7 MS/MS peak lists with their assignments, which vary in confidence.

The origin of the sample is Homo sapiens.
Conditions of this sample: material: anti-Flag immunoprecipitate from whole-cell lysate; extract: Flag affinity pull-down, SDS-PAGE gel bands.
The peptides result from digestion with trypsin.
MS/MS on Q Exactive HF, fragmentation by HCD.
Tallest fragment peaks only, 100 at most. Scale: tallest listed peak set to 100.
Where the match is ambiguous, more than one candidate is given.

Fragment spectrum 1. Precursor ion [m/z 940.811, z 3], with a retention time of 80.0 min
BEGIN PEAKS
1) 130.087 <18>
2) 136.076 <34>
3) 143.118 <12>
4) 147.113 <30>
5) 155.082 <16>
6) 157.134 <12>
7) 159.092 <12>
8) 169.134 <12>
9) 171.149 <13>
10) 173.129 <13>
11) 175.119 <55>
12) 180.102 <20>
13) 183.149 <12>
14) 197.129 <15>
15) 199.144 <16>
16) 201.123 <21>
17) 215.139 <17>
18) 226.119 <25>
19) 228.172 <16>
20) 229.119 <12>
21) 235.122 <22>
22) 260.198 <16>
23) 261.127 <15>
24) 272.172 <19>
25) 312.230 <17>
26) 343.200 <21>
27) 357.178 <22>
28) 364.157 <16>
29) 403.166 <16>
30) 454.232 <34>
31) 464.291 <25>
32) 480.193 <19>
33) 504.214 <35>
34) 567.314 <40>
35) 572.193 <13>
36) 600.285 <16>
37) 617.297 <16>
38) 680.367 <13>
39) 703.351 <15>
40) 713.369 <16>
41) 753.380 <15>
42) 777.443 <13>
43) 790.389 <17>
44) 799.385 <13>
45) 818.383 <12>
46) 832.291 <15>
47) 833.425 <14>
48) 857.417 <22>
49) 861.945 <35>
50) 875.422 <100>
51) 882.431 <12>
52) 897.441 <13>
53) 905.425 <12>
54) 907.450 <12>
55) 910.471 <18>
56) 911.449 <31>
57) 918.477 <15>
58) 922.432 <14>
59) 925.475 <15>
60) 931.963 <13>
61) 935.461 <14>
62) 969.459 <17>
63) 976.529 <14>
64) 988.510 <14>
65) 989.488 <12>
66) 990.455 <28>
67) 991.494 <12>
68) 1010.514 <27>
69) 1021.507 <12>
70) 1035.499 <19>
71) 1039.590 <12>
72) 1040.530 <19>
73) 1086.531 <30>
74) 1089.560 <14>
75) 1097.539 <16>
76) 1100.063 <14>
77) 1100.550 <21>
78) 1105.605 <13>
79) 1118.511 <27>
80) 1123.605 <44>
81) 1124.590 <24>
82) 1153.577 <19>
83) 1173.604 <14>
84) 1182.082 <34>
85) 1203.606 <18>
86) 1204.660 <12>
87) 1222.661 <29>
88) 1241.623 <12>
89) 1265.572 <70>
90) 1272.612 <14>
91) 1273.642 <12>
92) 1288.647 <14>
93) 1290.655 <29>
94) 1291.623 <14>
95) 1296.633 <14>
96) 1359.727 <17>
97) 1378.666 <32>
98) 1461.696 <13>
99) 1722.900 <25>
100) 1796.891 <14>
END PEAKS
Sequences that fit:
* VKDMFSFEIPEHHVIVSASSDGFIK picked at isotope +1 [firm, 99%]
Chemical formula: C129H195N31O38S | Calculated monoisotopic mass: 2818.4000 Da | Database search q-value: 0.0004 | Neutral mass: 2819.411 Da (M+1 peak)
Peak identities: y11 1123.605, y16++ 861.945, y9 911.449, y1 147.113, y12 1222.661, y10 1010.514, y4 464.291, y16 1722.900, b3 343.200, y1-NH3 130.087, y13 1359.727, int VIV 312.230, b2 228.172, y2 260.198, b9 1097.539, y17++ 918.477, y7 753.380, y23++ 1296.633, y21++ 1173.604, y20++ 1100.063, b13++ 799.385, y11-H2O 1105.605, y13++ 680.367, y12-H2O 1204.660, b17-H2O++ 989.488, y24+++ 907.450

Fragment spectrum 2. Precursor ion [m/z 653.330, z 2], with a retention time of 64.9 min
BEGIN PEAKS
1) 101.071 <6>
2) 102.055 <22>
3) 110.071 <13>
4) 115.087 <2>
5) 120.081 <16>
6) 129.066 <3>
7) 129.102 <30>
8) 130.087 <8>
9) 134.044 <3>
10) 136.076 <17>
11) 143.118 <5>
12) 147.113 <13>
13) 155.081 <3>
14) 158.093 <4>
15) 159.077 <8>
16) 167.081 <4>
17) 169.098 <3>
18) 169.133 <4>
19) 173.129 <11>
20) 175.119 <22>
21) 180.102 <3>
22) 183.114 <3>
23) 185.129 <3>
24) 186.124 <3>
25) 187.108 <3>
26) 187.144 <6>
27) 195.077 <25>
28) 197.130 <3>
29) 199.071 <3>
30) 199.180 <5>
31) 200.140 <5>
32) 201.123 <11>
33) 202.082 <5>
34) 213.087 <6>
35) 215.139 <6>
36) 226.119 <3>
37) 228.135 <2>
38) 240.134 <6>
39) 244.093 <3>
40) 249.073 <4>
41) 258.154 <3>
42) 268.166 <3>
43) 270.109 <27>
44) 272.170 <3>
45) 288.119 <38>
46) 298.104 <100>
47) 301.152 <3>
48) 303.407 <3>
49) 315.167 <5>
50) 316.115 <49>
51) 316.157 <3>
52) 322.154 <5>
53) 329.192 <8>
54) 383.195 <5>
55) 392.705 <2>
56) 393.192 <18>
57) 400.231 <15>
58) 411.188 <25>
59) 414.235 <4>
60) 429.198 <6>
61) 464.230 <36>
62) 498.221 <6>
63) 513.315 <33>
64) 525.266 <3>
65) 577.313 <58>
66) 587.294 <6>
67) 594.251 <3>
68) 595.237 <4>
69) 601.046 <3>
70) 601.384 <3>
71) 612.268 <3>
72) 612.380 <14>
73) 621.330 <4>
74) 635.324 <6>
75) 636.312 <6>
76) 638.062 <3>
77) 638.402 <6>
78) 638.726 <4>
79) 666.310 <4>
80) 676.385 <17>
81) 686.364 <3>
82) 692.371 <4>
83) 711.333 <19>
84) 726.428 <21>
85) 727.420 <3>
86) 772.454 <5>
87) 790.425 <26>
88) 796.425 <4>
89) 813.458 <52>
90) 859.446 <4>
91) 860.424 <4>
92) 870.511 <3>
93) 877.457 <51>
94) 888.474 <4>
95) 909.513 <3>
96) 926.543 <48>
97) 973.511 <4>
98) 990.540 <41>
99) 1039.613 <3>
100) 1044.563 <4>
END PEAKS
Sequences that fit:
* EE[Carbamidomethyl]LSNVLAAM[Oxidation]R [tentative, 55%]
* E[Carbamidomethyl]ELSNVLAAM[Oxidation]R [speculative, 15%]
* [Carbamidomethyl]-EELSNVLAAM[Oxidation]R [speculative, 5%]
Positional isomers that this scan does not fully resolve.
Neutral mass: 1304.645 Da
Peak identities (best match): b2-H2O 298.104, y5 577.313, y8-CH4SO 813.458, y8 877.457, b2 316.115, y9-CH4SO 926.543, y9 990.540, a2 288.119, y4 464.230, y5-CH4SO 513.315, y7 790.425, b3-H2O 411.188, a1 102.055, y1 175.119, y7-CH4SO 726.428, b6-H2O 711.333, y3 393.192, y6 676.385, y4-CH4SO 400.231, y6-CH4SO 612.380, int LS-CO 173.129, int LS 201.123, y3-CH4SO 329.192, b4-H2O 498.221, b3 429.198, y2 322.154, int LSN 315.167, int SN 202.082, y9-NH3 973.511, y8-NH3 860.424, y1-NH3 158.093, parent-CH4SO++ 621.330, y8-H2O 859.446, int LSNV 414.235, y2-CH4SO 258.154, int LS-H2O 183.114, b5-H2O 612.268, int LA 185.129, int SNV 301.152

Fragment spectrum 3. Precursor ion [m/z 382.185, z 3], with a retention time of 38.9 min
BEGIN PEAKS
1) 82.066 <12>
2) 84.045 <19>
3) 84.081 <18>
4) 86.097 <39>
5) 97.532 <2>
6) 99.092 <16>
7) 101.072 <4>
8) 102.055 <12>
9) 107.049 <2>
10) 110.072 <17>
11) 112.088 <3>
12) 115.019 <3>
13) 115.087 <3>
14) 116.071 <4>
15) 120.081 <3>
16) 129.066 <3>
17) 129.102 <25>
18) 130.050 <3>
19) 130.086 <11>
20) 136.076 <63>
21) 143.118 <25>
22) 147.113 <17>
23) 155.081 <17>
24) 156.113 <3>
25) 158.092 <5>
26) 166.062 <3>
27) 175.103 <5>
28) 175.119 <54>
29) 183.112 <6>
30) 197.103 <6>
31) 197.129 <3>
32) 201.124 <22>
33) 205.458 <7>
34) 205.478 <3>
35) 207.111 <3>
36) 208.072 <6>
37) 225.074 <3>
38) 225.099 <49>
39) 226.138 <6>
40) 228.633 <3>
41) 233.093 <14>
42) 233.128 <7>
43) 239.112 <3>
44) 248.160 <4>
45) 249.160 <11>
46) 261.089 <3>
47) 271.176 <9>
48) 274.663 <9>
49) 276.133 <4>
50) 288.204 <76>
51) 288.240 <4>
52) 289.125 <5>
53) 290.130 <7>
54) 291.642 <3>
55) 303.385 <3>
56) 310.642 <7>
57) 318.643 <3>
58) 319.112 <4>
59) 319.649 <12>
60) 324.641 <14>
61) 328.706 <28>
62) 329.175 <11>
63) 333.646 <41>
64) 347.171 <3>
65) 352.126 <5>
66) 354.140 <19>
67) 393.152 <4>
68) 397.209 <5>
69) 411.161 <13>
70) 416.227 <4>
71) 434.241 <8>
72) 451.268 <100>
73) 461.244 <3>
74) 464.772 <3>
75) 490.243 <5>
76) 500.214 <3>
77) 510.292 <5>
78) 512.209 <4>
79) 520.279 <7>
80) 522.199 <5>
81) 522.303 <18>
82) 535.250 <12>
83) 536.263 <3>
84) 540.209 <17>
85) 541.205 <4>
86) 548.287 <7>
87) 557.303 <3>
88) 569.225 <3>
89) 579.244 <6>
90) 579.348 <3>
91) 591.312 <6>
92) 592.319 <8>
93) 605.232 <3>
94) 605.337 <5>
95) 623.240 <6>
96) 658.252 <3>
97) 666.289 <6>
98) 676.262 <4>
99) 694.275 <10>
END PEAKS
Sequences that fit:
* SHEGET[Dehydrated]AYIR [good, 85%]
Chemical formula: C49H73N15O17 | Calculated monoisotopic mass: 1143.5309 Da | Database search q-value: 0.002 | Neutral mass: 1143.533 Da
Peak identities: y3 451.268, y2 288.204, Imm-Y 136.076, y1 175.119, b2 225.099, Imm-L/I 86.097, Imm-E-H2O 84.045, b3 354.140, y4 522.303, b5 540.209, int T[Dehydrated]A 155.081, Imm-H 110.072, b4 411.161, Imm-E 102.055, b7 694.275, y2-NH3 271.176, y3-NH3 434.241, b6 623.240, a2 197.103, y3++ 226.138, a7 666.289, y1-NH3 158.092, b5-H2O 522.199, y5 605.337, b4-H2O 393.152, b7-H2O 676.262, a5 512.209, b6-H2O 605.232, Imm-R-NH3 112.088

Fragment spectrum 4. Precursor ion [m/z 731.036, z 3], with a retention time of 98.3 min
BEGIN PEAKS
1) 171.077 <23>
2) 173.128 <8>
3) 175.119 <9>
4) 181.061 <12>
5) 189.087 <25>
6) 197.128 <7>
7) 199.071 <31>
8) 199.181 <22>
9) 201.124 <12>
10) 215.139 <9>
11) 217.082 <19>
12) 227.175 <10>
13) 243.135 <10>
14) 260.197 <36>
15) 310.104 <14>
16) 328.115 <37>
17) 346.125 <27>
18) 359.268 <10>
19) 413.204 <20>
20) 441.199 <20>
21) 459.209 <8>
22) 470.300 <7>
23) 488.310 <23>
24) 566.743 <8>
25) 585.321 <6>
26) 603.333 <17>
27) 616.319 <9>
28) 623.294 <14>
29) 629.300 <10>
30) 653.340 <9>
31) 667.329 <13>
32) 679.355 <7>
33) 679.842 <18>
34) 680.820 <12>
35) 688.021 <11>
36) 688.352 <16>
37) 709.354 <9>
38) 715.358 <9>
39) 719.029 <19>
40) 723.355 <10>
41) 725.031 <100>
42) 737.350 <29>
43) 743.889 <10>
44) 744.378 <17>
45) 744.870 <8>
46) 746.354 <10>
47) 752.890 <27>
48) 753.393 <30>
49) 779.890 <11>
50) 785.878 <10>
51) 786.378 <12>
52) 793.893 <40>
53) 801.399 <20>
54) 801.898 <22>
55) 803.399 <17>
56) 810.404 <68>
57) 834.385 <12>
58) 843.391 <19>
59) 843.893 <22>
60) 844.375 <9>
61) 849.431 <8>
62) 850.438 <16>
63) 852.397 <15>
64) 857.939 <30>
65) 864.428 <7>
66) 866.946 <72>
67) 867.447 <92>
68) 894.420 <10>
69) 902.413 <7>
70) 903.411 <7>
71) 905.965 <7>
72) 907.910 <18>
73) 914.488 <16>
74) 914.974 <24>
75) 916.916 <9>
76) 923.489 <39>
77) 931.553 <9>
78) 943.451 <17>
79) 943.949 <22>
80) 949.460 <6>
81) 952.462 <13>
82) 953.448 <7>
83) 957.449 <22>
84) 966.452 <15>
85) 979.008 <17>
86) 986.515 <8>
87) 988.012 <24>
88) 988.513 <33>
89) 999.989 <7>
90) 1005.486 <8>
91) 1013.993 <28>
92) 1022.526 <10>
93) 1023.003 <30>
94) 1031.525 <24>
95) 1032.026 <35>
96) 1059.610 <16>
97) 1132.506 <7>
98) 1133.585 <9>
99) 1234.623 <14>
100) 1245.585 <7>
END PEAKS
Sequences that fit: unknown
Neutral mass: 2190.086 Da

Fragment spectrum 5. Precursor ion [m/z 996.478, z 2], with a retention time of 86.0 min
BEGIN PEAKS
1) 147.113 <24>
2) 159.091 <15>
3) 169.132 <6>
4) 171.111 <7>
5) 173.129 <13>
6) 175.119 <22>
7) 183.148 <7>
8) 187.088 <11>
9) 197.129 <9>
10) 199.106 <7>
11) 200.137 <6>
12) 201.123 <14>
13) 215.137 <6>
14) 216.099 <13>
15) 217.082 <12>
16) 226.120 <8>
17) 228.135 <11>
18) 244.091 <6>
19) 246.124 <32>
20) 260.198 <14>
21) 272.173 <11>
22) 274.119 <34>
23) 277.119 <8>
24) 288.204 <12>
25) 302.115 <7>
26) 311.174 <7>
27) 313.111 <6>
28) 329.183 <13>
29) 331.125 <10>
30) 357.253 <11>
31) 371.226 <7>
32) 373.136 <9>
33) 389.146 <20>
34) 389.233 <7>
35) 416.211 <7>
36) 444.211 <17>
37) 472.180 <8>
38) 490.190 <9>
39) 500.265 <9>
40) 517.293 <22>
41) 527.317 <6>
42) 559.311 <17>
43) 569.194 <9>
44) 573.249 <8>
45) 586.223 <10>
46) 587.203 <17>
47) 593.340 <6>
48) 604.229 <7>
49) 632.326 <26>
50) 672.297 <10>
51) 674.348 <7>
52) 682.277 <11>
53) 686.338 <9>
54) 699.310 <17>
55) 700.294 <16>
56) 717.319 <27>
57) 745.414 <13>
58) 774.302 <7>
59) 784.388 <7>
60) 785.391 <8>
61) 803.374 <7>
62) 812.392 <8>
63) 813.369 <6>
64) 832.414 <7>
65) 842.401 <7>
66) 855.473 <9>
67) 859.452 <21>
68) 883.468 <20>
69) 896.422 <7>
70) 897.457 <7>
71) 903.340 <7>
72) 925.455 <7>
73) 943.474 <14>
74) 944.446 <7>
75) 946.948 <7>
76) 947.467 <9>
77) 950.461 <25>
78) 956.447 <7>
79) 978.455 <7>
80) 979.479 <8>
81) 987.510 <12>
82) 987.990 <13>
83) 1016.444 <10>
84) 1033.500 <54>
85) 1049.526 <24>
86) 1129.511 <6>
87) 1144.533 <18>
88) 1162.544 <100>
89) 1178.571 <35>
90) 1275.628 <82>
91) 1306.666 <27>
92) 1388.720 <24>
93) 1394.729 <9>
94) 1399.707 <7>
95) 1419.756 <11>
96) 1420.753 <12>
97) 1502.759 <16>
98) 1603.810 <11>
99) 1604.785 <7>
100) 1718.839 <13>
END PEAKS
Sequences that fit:
* SWDTNLIEC[Propionamide]NLDQELK [good, 90%]
Chemical formula: C85H134N22O31S | Calculated monoisotopic mass: 1990.9306 Da | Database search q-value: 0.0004 | Neutral mass: 1990.941 Da
Peak identities: y9 1162.544, y10 1275.628, y8 1033.500, b2 274.119, a2 246.124, b6 717.319, y5 632.326, y1 147.113, y11 1388.720, y4 517.293, y7 859.452, b3 389.146, y9-H2O 1144.533, b5-NH3 587.203, int DTNL 444.211, b6-H2O 699.310, y12 1502.759, b6-NH3 700.294, Imm-W 159.091, y2 260.198, y6 745.414, int TNL 329.183, y14 1718.839, int TN 216.099, int DT 217.082, y13 1603.810, int NL 228.135, int DTN 331.125, b5-H2O 586.223, y4-NH3 500.265, int DQE 373.136, b4 490.190, y11-NH3++ 686.338, b4-H2O 472.180, b7-H2O 812.392, int TNL-H2O 311.174, int WD 302.115, y15-NH3++ 944.446, y3 389.233, y3-H2O 371.226, b5 604.229, b7-NH3 813.369, int DQ 244.091

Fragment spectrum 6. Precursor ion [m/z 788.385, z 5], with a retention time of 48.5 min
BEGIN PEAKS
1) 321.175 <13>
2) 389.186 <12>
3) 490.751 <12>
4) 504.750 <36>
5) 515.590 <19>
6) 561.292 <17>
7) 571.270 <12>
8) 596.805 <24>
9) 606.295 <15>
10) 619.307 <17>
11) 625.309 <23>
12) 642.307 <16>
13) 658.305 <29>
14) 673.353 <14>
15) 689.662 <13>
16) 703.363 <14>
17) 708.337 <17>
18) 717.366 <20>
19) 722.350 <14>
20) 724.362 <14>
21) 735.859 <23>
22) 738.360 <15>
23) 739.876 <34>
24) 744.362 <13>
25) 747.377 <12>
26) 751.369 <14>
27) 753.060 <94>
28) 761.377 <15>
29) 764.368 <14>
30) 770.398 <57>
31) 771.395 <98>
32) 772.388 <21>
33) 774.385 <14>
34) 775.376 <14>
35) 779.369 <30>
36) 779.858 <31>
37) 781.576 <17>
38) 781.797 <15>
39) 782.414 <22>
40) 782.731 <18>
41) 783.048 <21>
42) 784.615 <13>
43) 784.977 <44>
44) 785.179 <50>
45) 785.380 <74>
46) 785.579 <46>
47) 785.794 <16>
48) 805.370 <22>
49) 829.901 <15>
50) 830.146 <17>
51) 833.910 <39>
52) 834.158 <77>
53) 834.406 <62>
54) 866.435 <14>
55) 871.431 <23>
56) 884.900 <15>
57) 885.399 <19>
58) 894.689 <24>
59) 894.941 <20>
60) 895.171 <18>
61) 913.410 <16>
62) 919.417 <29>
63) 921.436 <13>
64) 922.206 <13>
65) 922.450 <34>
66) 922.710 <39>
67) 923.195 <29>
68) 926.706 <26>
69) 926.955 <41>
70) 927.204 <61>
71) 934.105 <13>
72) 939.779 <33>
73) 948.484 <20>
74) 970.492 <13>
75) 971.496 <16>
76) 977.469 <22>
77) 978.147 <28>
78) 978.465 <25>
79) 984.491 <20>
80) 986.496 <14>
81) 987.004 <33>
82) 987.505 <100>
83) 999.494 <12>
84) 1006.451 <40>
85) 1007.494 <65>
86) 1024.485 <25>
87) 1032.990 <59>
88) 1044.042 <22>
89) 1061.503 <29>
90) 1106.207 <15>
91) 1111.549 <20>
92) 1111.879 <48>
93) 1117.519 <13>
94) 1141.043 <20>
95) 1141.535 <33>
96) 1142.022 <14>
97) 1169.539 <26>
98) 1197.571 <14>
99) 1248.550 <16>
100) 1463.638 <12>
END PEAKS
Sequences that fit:
* SFENKPPAHIAASH[Carbamidomethyl]LSEPAKPAHSQNQSNFSSYSSK [speculative, 15%]
* SFENKPPAHIAASHLSEPAKPAH[Carbamidomethyl]SQNQSNFSSYSSK [speculative, 10%]
* SFENKPPAHIAASHLSE[Carbamidomethyl]PAKPAHSQNQSNFSSYSSK [speculative, 10%]
Positional isomers that this scan does not fully resolve.
Neutral mass: 3936.889 Da
Peak identities (best match): parent-NH3^5 iso2 785.380, y19++ 1032.990, parent-NH3^5 iso1 785.179, y31+++ iso1 1111.879, parent-NH3^5 iso3 785.579, parent-NH3^5 784.977, y9 1006.451, b9++ 504.750, y26+++ 939.779, y21++ iso1 1141.535, y6 658.305, y8 919.417, b27+++ 978.147, y19-NH3++ 1024.485, b11++ 596.805, b8 871.431, b17+++ 625.309, y7 805.370, y27+++ 977.469, y31+++ 1111.549, y21++ 1141.043, b14+++ 515.590, y16++ iso1 885.399, b10++ 561.292, y11 1248.550, y16++ 884.900, b5 606.295, b14-NH3++ 764.368, y22++ 1197.571, y3 321.175, y13 1463.638, y5 571.270

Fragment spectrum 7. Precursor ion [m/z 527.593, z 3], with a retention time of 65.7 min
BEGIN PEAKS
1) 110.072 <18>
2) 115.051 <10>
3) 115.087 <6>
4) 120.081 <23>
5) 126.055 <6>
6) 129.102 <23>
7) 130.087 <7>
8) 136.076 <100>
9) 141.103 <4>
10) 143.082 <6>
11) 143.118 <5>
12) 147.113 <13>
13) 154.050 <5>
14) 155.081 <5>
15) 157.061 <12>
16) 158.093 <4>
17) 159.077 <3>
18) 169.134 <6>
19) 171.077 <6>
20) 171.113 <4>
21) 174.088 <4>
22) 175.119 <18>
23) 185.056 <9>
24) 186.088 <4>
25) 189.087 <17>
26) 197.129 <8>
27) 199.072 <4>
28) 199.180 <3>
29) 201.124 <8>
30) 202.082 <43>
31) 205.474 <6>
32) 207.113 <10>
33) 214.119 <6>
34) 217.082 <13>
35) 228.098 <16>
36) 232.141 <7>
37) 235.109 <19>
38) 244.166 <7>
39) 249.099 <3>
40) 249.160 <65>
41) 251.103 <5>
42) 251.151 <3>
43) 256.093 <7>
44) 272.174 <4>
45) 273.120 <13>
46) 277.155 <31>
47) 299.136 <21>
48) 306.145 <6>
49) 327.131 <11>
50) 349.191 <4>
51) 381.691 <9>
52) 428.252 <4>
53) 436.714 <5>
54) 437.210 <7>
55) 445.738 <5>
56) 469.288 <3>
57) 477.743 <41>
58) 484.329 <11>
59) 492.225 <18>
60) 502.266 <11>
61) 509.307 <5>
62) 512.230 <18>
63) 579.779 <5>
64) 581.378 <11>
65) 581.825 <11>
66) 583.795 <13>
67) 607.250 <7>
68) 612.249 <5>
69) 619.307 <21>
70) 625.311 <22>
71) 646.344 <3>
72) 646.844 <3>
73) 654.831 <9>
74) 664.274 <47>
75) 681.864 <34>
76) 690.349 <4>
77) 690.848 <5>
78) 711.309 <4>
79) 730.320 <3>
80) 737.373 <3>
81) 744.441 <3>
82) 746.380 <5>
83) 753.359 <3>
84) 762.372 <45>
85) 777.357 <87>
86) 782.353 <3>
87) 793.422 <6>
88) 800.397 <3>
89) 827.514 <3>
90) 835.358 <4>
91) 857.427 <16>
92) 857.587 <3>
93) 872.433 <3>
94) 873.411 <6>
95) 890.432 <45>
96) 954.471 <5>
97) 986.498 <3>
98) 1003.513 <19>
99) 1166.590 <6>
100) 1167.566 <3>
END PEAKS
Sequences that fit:
* SNAAAYLQHLC[Propionamide]YR [fair, 75%]
Neutral mass: 1579.757 Da
Peak identities: Imm-Y 136.076, y6 890.432, y5 762.372, b2 202.082, y4 625.311, y9++ 619.307, y7 1003.513, y1 175.119, Imm-H 110.072, y3 512.230, b3 273.120, y8++ 583.795, b4-NH3 327.131, y7++ 502.266, y10++ 654.831, b2-NH3 185.056, y5++ 381.691, b3-NH3 256.093, y6-NH3++ 437.210, int AAA 214.119, y8 1166.590, int AAY 306.145, y6-NH3 873.411, y11++ iso1 690.848, y1-NH3 158.093, a2 174.088, y11++ 690.349, y7-NH3 986.498